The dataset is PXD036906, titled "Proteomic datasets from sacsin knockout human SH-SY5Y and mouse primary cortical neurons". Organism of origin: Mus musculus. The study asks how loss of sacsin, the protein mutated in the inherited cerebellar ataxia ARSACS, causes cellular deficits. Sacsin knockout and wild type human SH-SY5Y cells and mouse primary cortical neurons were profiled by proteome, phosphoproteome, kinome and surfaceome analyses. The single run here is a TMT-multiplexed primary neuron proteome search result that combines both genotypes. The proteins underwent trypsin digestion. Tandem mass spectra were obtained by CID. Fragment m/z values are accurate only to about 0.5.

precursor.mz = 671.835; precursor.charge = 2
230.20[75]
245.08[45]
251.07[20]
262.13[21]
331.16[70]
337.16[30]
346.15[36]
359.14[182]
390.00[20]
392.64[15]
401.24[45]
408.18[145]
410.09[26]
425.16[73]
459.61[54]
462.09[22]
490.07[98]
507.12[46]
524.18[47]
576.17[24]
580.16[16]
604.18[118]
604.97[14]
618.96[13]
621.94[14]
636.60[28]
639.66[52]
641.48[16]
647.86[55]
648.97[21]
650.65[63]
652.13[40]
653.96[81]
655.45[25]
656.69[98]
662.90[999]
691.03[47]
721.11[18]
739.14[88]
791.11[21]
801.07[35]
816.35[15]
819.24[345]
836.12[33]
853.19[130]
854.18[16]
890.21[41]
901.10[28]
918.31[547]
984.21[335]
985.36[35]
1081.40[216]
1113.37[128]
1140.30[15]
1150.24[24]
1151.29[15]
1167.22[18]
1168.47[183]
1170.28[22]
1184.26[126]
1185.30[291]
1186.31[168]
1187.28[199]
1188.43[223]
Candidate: (tmt)-EMNSQVYSR (0.99)
Molecular formula: C53[13C]4H92N15[15N]O19S | Share of listed intensity explained: 64% | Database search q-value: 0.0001 | Protein match: Probable phospholipid-transporting ATPase IIA (Atp9a, O70228) | Protein's organism: Mus musculus | Order taken from the database: none
Peak labels:
  662.90 prec-H2O++
  918.31 b(6)+
  819.24 b(5)+
  984.21 y(8)+
  1081.40 b(7)+
  1168.47 b(8)+
  359.14 b(1)+
  408.18 y(3)-NH3+
  853.19 y(7)+
  604.18 b(3)+
  490.07 b(2)+
  739.14 y(6)+
  425.16 y(3)+
  331.16 a(1)+
  524.18 y(4)+
  691.03 b(4)+
  507.12 y(4)-NH3+
  245.08 y(2)-NH3+
  652.13 y(5)+
  985.36 y(8)+ isotope
  836.12 y(7)-NH3+
  576.17 a(3)+
  462.09 a(2)+
  262.13 y(2)+
  854.18 y(7)+ isotope